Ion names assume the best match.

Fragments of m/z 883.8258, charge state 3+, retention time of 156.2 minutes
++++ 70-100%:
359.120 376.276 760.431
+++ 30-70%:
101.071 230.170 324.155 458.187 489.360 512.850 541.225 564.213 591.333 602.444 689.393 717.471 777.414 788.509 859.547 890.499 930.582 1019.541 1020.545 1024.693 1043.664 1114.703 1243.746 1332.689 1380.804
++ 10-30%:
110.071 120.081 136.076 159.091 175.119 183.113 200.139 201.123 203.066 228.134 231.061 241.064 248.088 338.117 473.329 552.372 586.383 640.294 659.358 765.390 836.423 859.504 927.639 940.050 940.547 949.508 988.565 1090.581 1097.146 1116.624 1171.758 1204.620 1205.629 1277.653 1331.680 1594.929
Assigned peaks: 376.276 is y1 +K(tmt) | 489.360 is y2 +L | 602.444 is y3 +L | 717.471 is y4 +D | 788.509 is y5 +A | 859.547 is y6 +A | 930.582 is y7 +A | 1043.664 is y8 +L | 1114.703 is y9 +A | 1243.746 is y10 +E | 1380.804 is y11 +H | 1594.929 is y13 +TL | 940.050 is y17(2+) | 231.061 is b2 +DD | 359.120 is b3 +Q | 458.187 is b4 +V | 541.225 is b5-H2O | 640.294 is b6-H2O | 203.066 is a2 | 228.134 is internal AGV | 101.071 is immonium Q | 110.071 is immonium H | 230.170 is cleaved tag | 940.547 is y17(2+) iso1
Suggested sequence: DDQVTVIGAGVTLHEALAAADLLK(tmt)
Certainty: 0.99
Elemental formula: C114[13C]4H198N29[15N]O38 | Error: -1.2 ppm | Matched intensity: 46% | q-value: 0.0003 | Protein's organism: Felis catus

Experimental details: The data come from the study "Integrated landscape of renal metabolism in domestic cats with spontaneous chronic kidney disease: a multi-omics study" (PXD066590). Taxonomy: Felis catus. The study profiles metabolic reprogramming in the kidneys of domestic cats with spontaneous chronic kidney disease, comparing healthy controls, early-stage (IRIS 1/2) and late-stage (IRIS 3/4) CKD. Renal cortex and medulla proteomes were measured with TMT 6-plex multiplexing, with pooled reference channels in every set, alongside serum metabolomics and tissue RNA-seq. Recorded for this sample: material: kidney medulla. For digestion, trypsin was used. Spectra were acquired on Orbitrap Fusion Lumos.